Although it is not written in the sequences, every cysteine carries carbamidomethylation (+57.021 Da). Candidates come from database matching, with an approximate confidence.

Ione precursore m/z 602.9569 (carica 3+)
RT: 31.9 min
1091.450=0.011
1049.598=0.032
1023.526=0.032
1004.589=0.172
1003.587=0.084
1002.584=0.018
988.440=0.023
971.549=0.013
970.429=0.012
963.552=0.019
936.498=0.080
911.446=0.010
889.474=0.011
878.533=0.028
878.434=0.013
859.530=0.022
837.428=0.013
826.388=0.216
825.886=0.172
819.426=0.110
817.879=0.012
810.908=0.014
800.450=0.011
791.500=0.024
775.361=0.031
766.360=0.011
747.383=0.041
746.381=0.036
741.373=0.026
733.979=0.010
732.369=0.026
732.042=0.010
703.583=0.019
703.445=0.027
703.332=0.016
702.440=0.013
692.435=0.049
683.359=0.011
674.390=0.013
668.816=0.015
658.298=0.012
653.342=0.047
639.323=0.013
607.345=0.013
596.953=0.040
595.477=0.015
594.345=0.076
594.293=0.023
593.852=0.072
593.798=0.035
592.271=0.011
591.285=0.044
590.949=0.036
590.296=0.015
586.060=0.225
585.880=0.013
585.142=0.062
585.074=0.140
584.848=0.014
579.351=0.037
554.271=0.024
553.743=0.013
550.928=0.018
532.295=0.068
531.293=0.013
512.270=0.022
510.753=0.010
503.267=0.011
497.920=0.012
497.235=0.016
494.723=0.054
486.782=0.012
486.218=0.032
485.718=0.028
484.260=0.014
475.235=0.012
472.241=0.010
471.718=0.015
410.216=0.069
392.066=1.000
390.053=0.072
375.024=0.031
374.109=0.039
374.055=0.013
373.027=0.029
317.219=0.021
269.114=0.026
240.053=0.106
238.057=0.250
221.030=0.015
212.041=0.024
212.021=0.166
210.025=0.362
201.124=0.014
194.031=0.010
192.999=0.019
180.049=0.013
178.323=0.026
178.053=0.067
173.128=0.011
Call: GVTDVDHYTPDFIAEK - 90%
Calculated mass: 1805.8472 Da
Error: +0.9 ppm
Share of listed intensity explained: 16%
Bonds covered: 6 of 15
Precursor neutral mass: 1805.849 Da
Labelled peaks: 410.216 y7(2+), 472.241 b5, 485.718 b9-H2O(2+), 486.218 b9-H2O(2+) M+1, 494.723 b9(2+), 550.928 y14(3+), 596.953 precursor-H2O(3+), 607.345 y5, 766.360 b14(2+), 775.361 y13(2+), 819.426 y7, 825.886 y14(2+), 826.388 y14(2+) M+1, 970.429 b9-H2O, 988.440 b9

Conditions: Sampled organism(s): Staphylococcus aureus. Sample conditions: strain: USA300 JE2; material: cells; medium: tryptic soy agar with 100 mM MgCl2; time: 24 h growth; extract: streptavidin enrichment of probe-labelled proteins. The protease here was trypsin. Fragment spectra were generated by CID and measured on LTQ Orbitrap.